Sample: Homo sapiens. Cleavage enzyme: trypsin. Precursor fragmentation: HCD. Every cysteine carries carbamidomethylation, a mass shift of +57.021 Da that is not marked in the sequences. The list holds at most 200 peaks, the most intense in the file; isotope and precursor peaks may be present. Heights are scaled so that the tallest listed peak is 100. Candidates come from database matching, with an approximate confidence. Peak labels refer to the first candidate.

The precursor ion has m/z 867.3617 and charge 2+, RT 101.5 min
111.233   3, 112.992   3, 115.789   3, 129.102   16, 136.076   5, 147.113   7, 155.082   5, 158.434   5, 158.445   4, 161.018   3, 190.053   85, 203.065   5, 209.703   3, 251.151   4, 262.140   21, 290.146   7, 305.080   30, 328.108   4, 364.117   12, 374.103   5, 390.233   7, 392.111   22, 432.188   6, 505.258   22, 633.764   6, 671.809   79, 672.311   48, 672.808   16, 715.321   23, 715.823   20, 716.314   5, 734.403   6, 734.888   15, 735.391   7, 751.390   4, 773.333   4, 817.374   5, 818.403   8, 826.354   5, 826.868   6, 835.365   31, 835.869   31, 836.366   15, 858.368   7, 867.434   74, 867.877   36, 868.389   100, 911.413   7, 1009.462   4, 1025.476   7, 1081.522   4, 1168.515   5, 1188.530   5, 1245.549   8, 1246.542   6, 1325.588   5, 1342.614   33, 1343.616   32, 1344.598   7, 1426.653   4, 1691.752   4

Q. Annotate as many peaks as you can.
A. y1-H2O (129.10), Y immonium (136.08), y1 (147.11), int. PG (155.08), b1 (190.05), int. DS (203.07), y2 (262.14), b2 (305.08), a3 (364.12), b3-H2O (374.10), y3 (390.23), b3 (392.11), int. PGYN (432.19), y4 (505.26), y11++ (671.81), y11++ 13C (672.31), y11++ 13C2 (672.81), y12++ (715.32), y12++ 13C (715.82), y6 (751.39), precursor-CH4SO++ (835.37), precursor-CH4SO++ 13C (835.87), precursor-CH4SO++ 13C2 (836.37), y7 (911.41), y8 (1025.48), y9 (1188.53), y10 (1245.55), y10 13C (1246.54), y11-NH3 (1325.59), y11 (1342.61), y11 13C (1343.62)

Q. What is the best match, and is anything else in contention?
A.
- (+42.01)-M(+15.99)DSPGYNCFVDKDK (prob. 99%)

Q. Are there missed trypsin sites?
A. Cleavage did not occur after K12; the total is 1.

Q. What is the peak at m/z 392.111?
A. For m/z 392.111, the assignment is b3: the first 3 residues (MDS), charge 1+.

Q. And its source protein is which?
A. TBC1 domain family member 24 (TBC1D24, Q9ULP9), residues 1 to 14.